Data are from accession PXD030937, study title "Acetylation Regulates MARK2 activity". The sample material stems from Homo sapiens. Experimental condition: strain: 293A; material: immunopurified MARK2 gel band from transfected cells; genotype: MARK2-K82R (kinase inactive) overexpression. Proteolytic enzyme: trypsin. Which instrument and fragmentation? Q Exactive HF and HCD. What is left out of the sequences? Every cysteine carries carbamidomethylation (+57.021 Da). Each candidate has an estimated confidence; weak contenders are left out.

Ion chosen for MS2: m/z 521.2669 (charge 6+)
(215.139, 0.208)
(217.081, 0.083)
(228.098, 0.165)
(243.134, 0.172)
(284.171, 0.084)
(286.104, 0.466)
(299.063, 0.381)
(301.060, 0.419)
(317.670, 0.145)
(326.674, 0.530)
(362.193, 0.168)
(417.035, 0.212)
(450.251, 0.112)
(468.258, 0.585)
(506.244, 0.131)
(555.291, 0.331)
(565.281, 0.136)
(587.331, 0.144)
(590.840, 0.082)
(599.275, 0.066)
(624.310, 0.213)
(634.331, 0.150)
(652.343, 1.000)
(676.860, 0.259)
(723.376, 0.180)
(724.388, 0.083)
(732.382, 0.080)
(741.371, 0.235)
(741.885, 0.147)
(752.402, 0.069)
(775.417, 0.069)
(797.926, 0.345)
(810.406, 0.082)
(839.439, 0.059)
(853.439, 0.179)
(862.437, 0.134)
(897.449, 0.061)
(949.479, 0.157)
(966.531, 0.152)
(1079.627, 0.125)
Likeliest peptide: SSELEGDTITLKPRPSADLTNSSAPSPSHK - good
Elemental formula: C131H216N38O50
Share of listed intensity explained: 58%
Backbone bonds with an ion: 9 of 29
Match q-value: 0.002
From protein: Serine/threonine-protein kinase MARK2 (MARK2, Q7KZI7)
Species: Homo sapiens
Annotated peaks: 215.139 = int TI | 217.081 = int SE | 243.134 = int EL | 284.171 = y2 | 286.104 = b3-H2O | 317.670 = y6-H2O^2 | 326.674 = y6^2 | 362.193 = y7^2 | 450.251 = y4-H2O | 468.258 = y4 | 506.244 = y10^2 | 555.291 = y5 | 624.310 = int PRPSAD | 634.331 = y6-H2O | 652.343 = y6 | 723.376 = y7 | 810.406 = y8 | 897.449 = y9 | 949.479 = b18^2